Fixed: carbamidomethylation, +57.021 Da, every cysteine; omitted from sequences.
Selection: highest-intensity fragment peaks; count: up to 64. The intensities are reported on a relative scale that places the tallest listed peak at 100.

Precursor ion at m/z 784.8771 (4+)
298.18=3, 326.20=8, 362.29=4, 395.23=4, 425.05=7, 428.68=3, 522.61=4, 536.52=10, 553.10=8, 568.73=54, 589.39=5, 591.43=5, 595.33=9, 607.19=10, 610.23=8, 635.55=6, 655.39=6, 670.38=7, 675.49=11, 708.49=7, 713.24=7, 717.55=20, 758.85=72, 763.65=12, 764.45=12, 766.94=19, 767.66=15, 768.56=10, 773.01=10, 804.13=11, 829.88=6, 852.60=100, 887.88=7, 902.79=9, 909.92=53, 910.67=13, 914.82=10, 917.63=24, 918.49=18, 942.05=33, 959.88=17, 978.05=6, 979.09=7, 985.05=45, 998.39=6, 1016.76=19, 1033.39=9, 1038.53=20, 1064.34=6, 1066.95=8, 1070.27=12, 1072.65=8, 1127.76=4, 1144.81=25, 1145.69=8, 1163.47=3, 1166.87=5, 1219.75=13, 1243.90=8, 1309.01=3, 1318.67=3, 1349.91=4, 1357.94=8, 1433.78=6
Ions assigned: y10^2 at 675.49, y13^2 at 804.13, y14^2 at 852.60, y14^3 at 568.73, y15^2 at 909.92, y15^3 at 607.19, y16^2 at 959.88, y17^2 at 1033.39, y24^3 at 942.05, y25^3 at 985.05, b10 at 1072.65, b11^2 at 610.23, b12 at 1318.67, b13 at 1433.78, b13^2 at 717.55, b13-H2O^2 at 708.49, y13^3 or b10^2 at 536.52
Proposed sequence: ALEFNGTHMAFVDPAADPEYIFYAYKR
Confidence: highly likely, 90%
Also possible: n/a
Mods: none
Elemental formula: C147H206N34O41S
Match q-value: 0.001
Measured neutral mass: 3135.479 Da
Order taken from the database: A1-L2, F4-A10, A15-D17, P18-R27

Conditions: The sample comes from Staphylococcus aureus subsp. aureus str. Newman. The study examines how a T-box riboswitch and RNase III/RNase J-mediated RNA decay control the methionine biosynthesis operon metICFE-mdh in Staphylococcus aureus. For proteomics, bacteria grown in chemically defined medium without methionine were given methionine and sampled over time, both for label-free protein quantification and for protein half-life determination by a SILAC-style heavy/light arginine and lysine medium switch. Sample conditions: strain: Newman; material: cells; medium: chemically defined medium without methionine; treatment: methionine addition after methionine deprivation; dose: 10 mM methionine. Digestion of the proteins employed trypsin. Fragments were measured at unit resolution, so match them within 0.5 m/z.